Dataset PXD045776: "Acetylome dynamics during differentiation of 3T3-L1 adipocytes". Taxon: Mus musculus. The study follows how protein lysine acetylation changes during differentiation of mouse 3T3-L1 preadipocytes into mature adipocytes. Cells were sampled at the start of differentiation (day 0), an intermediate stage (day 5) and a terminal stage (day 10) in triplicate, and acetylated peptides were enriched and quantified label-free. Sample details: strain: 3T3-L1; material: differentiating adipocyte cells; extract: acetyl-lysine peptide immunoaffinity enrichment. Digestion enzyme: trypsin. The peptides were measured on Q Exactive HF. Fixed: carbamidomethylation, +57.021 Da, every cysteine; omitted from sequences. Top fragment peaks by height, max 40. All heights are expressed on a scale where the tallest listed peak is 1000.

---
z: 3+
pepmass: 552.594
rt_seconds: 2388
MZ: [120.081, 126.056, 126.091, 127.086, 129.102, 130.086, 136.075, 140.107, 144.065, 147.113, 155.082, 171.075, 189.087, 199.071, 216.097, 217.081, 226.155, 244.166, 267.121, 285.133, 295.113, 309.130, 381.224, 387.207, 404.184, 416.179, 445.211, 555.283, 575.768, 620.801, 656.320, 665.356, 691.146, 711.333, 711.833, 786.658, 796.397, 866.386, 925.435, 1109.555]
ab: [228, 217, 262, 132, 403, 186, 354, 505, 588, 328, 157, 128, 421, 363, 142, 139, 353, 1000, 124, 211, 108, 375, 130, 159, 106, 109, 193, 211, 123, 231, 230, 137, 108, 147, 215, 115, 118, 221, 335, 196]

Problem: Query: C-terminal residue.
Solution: K, lysine.

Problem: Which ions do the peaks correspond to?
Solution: 120.081: immonium F | 129.102: y1-H2O | 130.086: y1-NH3 | 147.113: y1 | 189.087: a2 | 199.071: b2-H2O | 217.081: b2 | 226.155: y2-H2O | 244.166: y2 | 285.133: internal HF | 381.224: y3 | 387.207: internal AMK[Propionyl] | 416.179: b4 | 445.211: internal MK[Propionyl]E | 555.283: y8 2+ | 620.801: y9 2+ | 656.320: y10 2+ | 665.356: y5 | 711.833: y11-NH3 2+ | 796.397: y6 | 925.435: y7 | 1109.555: y8

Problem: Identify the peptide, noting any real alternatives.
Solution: DTQAMK[Propionyl]EMHFHPK
P(correct): 0.90
Other possibilities: n/a

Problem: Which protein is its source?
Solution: Pyruvate carboxylase, mitochondrial (Pc, Q05920), residues 1091 to 1103; the same sequence is also encoded elsewhere (other genes: 1).